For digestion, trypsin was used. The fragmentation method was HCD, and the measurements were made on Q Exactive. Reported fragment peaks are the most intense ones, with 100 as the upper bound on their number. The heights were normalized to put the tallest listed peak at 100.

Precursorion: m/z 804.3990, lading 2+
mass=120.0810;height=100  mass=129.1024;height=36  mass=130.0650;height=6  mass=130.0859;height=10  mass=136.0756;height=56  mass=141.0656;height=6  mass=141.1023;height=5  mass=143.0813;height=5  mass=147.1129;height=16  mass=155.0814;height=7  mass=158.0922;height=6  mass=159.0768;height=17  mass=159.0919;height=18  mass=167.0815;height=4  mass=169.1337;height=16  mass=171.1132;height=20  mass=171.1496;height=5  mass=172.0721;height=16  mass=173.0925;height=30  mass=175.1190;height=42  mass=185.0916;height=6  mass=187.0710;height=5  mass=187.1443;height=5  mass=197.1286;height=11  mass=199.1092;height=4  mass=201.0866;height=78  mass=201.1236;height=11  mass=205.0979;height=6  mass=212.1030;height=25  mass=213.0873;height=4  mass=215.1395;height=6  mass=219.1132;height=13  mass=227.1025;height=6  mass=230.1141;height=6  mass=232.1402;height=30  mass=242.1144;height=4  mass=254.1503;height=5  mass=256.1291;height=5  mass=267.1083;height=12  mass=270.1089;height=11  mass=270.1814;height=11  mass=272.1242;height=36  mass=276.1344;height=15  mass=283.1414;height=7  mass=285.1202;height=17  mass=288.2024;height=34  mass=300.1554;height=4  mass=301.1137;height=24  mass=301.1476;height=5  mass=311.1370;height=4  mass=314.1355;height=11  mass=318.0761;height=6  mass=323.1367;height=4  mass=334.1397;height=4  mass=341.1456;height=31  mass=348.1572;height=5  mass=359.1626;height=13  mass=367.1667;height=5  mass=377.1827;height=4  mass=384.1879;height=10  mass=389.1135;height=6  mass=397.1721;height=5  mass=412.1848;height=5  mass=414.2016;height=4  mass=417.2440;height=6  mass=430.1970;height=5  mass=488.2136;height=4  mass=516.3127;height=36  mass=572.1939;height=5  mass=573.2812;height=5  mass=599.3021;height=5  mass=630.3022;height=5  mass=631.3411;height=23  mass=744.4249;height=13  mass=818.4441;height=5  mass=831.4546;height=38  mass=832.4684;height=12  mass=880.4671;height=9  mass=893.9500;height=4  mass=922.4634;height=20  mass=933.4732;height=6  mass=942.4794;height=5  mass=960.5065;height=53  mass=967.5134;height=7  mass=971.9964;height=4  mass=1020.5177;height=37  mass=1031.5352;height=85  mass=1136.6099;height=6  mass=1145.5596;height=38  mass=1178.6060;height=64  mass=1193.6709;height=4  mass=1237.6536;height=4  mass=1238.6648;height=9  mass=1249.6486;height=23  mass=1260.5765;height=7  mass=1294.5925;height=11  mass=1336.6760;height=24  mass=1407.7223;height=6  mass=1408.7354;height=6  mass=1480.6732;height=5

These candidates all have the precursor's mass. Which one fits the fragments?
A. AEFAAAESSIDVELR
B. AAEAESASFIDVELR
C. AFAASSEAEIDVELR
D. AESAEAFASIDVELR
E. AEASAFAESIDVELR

The answer is AEASAFAESIDVELR, option E. The b and y ion matches total 10 for A, 10 for B, 7 for C, 11 for D and 17 for E.

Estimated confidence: 99%
Annotated peaks:
ion	m/z
y1 +R	175.1190
y2 +L	288.2024
y3 +E	417.2440
y4 +V	516.3127
y5 +D	631.3411
y6 +I	744.4249
y7 +S	831.4546
y8 +E	960.5065
y9 +A	1031.5352
y10 +F	1178.6060
y11 +A	1249.6486
y12 +S	1336.6760
y13 +A	1407.7223
b2 +AE	201.0866
b3 +A	272.1242
b4 +S	359.1626
b5 +A	430.1970
y1-NH3	158.0922
y8-H2O	942.4794
b4-H2O	341.1456
b5-H2O	412.1848
a2	173.0925
int. AS-H2O	141.0656
int. AS	159.0768
int. SI	201.1236
int. ASA-H2O	212.1030
int. AF	219.1132
int. ASA	230.1141
int. FAE	348.1572
int. ASAF	377.1827
Imm-F	120.0810
y13 isotope	1408.7354